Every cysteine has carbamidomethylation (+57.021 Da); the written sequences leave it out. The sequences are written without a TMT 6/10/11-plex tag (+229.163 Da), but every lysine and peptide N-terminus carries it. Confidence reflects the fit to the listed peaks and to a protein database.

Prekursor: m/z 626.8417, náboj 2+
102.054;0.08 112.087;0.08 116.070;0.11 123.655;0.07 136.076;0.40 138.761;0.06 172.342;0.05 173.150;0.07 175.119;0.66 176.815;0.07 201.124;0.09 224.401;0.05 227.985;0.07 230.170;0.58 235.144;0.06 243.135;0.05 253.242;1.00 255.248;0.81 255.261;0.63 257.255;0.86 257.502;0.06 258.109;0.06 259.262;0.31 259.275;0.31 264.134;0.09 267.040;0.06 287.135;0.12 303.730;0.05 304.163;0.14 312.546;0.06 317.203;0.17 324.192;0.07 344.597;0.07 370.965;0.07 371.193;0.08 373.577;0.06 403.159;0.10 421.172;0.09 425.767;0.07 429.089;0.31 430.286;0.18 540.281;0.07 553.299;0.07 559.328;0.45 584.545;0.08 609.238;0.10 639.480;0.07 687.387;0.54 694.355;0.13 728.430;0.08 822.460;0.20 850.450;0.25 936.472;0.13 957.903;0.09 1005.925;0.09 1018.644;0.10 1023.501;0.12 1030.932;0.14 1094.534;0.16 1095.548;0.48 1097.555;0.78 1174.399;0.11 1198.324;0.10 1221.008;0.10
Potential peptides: {"SLEQYVER": 0.99}
PTMs: only the fixed ones | Molecular formula: C52[13C]4H90N13[15N]O18 | Theoretical neutral mass: 1251.6662 Da | Mass error: +2.1 ppm | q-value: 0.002 | Protein match: Endoplasmin (A0A3Q2FP25) | Taxon: Cyprinodon variegatus | Measured neutral mass: 1251.669 Da
Explained peaks: y1 at 175.119, y2 at 304.163, y5 at 694.355, y7 at 936.472, b1 at 317.203, b2 at 430.286, b3 at 559.328, b4 at 687.387, b5 at 850.450, y2-NH3 at 287.135, a5 at 822.460, internal LEQ at 371.193, internal EQY-H2O at 403.159, internal EQY at 421.172, E immonium at 102.054, R-NH3 immonium at 112.087, Y immonium at 136.076, cleaved tag at 230.170

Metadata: In terms of species, the sample is from Cyprinodon variegatus. Sample details: run type: fraction series; material: liver; sex: male; TMT mix: 5 ethinyl estradiol 100 ng/L pools and 5 solvent control (DMSO) pools; time: 7 days exposure. The proteins were cleaved with trypsin. The instrument in this experiment was LTQ Orbitrap Elite.